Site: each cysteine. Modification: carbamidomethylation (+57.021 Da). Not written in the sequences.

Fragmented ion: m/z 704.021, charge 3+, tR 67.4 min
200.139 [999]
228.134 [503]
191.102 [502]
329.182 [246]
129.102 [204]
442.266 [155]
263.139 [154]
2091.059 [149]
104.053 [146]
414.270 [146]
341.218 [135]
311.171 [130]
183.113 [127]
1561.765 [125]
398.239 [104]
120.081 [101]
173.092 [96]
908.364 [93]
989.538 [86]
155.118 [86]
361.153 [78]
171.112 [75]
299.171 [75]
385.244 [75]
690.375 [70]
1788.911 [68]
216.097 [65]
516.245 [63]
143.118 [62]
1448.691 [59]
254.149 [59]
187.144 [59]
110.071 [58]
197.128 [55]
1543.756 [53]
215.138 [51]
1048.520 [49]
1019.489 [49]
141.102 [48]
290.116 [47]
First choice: NIIGLQMGTNKFASQQGMTA
Assignment confidence: good, 90%
Modified residues: none
Elemental formula: C89H148N26O29S2
Theoretical neutral mass: 2109.0347 Da
Matched intensity: 56%
Bonds covered: 5 of 19
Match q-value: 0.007
Protein match: Calponin-1 (Cnn1, Q08091)
Protein's organism: Mus musculus
Annotation: Imm-M (104.05) | Imm-F (120.08) | internal IG-28 (143.12) | internal IG (171.11) | y2-18 (173.09) | y2 (191.10) | a2 (200.14) | internal TN (216.10) | b2 (228.13) | internal MGT (290.12) | internal GLQ (299.17) | b3 (341.22) | y4-18 (361.15) | b4 (398.24) | b17 (1788.91)

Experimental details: Organism: Mus musculus. Sample preparation did not include digestion with a protease. The measurements were made on Q Exactive.